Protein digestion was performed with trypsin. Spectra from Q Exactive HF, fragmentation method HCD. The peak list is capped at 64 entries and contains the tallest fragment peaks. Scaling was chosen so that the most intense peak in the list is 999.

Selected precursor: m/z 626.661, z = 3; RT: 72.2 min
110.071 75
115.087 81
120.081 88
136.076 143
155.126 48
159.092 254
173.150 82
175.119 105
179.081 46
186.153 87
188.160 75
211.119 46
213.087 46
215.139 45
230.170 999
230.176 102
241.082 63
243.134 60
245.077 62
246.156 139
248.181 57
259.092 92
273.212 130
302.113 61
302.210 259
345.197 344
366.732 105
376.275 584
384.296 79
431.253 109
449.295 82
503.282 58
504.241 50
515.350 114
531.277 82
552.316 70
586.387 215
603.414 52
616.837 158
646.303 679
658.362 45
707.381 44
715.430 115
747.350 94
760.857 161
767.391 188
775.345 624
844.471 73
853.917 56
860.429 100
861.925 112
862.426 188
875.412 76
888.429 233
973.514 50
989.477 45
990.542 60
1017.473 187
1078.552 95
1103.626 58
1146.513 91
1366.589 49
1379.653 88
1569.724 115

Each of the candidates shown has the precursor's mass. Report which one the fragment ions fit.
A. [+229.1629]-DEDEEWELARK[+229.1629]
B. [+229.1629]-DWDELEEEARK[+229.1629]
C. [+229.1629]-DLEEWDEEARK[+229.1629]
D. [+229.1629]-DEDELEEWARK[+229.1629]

B, [+229.1629]-DWDELEEEARK[+229.1629]. The matched b and y ions number 5 for A, 17 for B, 9 for C and 5 for D.

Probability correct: 99%
Explained peaks:
cleaved tag 230.170
b(3) 646.303
b(4) 775.345
y(1) 376.275
b(1) 345.197
y(3)(2+) 302.210
immonium W 159.092
b(5) 888.429
y(3)-NH3 586.387
y(10)(2+) 767.391
b(6) 1017.473
y(8)(2+) 616.837
y(4)-NH3 715.430
y(2)-NH3 515.350
y(5)(2+) 431.253
y(4)(2+) 366.732
a(5) 860.429
a(4) 747.350
internal EE 259.092
b(7) 1146.513
b(2) 531.277
y(5)-NH3 844.471
y(7)(2+) 552.316
internal EE-H2O 241.082
internal DE 245.077
internal WD 302.113
y(6) 990.542
internal EL 243.134
a(2) 503.282
y(7) 1103.626
y(3) 603.414
y(6)-NH3 973.514
a(6) 989.477
internal EL-CO 215.139